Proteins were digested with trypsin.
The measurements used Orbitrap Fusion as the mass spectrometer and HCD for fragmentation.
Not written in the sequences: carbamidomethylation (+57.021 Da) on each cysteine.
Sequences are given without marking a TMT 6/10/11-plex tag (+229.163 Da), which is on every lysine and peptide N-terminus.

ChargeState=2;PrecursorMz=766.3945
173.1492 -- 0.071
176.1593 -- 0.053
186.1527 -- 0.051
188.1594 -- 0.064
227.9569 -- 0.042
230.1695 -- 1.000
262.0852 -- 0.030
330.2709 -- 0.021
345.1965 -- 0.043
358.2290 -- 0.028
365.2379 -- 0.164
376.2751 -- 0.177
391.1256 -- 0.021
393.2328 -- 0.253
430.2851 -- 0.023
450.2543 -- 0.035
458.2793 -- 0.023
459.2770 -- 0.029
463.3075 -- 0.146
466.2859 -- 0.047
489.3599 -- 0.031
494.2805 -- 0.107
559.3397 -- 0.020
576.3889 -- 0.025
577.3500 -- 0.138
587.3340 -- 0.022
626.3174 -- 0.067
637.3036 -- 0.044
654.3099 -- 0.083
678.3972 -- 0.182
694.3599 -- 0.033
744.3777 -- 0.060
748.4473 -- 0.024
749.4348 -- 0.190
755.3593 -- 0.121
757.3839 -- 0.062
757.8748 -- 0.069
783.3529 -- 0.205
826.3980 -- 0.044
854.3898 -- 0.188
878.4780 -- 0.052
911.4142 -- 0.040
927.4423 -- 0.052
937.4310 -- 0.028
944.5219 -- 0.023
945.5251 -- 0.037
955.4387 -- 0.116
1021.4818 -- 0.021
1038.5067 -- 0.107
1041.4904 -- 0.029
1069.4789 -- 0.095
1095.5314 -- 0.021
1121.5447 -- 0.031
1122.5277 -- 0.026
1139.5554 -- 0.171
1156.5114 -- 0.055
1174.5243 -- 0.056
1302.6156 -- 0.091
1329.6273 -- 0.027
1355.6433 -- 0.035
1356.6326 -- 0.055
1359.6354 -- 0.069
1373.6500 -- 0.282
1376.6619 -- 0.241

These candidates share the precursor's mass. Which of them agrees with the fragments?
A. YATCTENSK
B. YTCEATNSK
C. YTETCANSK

Candidate B, YTCEATNSK. Matches (b and y ions) = 9 for A, 16 for B and 10 for C.

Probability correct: 99%
Assignments:
376.2751	y1
463.3075	y2
577.3500	y3
678.3972	y4
749.4348	y5
878.4780	y6
1038.5067	y7
1139.5554	y8
393.2328	b1
494.2805	b2
654.3099	b3
783.3529	b4
854.3898	b5
955.4387	b6
1069.4789	b7
1156.5114	b8
559.3397	y3-18
1021.4818	y7-17
1121.5447	y8-18
1122.5277	y8-17
937.4310	b6-18
365.2379	a1
466.2859	a2
626.3174	a3
755.3593	a4
826.3980	a5
927.4423	a6
1041.4904	a7
757.3839	p-18^2
757.8748	p-17^2
262.0852	internal TC
391.1256	internal TCE
230.1695	tag ion